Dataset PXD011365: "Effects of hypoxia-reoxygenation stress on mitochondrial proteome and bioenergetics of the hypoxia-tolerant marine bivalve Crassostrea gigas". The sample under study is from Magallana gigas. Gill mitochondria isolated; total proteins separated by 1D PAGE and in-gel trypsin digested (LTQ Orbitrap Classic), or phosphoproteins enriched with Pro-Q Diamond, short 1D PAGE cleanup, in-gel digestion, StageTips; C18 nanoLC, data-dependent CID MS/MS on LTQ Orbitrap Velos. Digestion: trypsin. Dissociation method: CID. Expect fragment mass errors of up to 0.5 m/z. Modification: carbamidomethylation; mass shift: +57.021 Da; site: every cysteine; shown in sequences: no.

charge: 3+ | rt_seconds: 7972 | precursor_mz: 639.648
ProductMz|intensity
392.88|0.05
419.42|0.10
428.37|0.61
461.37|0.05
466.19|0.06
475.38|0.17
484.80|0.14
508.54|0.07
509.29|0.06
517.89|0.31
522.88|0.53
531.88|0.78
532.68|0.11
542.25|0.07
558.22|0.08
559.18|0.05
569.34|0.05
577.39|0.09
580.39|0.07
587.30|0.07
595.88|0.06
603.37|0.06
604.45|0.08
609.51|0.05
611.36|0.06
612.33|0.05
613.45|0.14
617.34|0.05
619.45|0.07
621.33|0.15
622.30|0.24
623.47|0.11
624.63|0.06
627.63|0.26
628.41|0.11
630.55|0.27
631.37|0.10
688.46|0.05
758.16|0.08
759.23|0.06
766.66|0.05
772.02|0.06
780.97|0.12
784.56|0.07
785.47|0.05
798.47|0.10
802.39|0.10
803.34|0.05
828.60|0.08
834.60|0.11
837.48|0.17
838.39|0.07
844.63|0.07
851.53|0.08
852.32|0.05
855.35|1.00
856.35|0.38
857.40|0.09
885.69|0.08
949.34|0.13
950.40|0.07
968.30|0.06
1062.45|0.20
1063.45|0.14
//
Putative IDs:
1. YHGPFTVFLPTDYGFR (prob. 90%)
Molecular formula: C94H125N21O23
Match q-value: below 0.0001
Neutral mass: 1915.922 Da
Order not fixed by the main ion series: Y1-V7, T11-D12, Y13-G14, F15-R16
Fragment ions: 428.37 [y7++]; 475.38 [b8++]; 484.80 [y8++]; 522.88 [b9-H2O++]; 531.88 [b9++]; 542.25 [y4]; 558.22 [y9++]; 580.39 [b10++]; 688.46 [b12++]; 758.16 [y6]; 798.47 [b14++]; 802.39 [b7]; 803.34 [b7 M+1]; 855.35 [y7]; 856.35 [y7 M+1]; 949.34 [b8]; 950.40 [b8 M+1]; 968.30 [y8]; 1062.45 [b9]; 1063.45 [b9 M+1]